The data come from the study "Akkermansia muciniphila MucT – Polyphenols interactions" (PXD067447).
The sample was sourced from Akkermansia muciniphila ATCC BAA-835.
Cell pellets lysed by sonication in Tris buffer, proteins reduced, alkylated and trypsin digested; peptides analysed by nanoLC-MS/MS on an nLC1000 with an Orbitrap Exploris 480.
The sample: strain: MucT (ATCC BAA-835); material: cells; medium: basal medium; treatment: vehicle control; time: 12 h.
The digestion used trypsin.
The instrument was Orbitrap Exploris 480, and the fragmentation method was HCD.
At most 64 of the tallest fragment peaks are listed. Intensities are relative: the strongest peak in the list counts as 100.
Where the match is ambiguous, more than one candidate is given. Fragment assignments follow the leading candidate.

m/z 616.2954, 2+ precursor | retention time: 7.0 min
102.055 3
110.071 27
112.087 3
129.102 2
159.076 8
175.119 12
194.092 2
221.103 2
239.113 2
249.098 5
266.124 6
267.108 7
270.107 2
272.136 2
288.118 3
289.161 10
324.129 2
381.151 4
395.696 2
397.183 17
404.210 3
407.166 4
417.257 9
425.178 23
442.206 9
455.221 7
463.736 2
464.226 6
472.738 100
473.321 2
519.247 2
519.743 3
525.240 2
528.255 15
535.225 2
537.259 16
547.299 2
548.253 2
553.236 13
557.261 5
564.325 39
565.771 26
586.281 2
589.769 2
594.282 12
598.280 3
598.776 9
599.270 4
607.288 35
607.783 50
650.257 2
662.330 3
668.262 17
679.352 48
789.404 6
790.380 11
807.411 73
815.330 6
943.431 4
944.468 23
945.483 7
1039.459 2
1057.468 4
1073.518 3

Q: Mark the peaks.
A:
imm(E) 102.055
imm(H) 110.071
imm(R-NH3) 112.087
b2 159.076
y1 175.119
int(EH-CO) 239.113
int(EH-H2O) 249.098
int(HQ) 266.124
int(EH) 267.108
b3-H2O 270.107
y2-NH3 272.136
b3 288.118
y2 289.161
int(GEH) 324.129
int(HQD) 381.151
y6-NH3 2+ 395.696
a4 397.183
y6 2+ 404.210
b4-H2O 407.166
y3 417.257
b4 425.178
y7-H2O 2+ 463.736
y7-NH3 2+ 464.226
y7 2+ 472.738
a5 525.240
y8-H2O 2+ 528.255
b5-H2O 535.225
y8 2+ 537.259
y4-NH3 547.299
b5 553.236
y9-NH3 2+ 557.261
y4 564.325
y9 2+ 565.771
p-H2O 2+ 607.288
p-NH3 2+ 607.783
b6-H2O 650.257
y5-NH3 662.330
b6 668.262
y5 679.352
y6-H2O 789.404
y6-NH3 790.380
y6 807.411
b7 815.330
b8 943.431
y7 944.468
b9-H2O 1039.459
b9 1057.468
y8 1073.518

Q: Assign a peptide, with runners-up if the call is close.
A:
#1 TGEHQDFKNR [secure]

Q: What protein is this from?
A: Sulfatase (Amuc_1033, B2UQX4), residues 470 to 479.

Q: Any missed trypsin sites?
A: 1 missed, following K8.

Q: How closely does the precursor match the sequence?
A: theoretical_mz=616.2944; error=+1.7 ppm.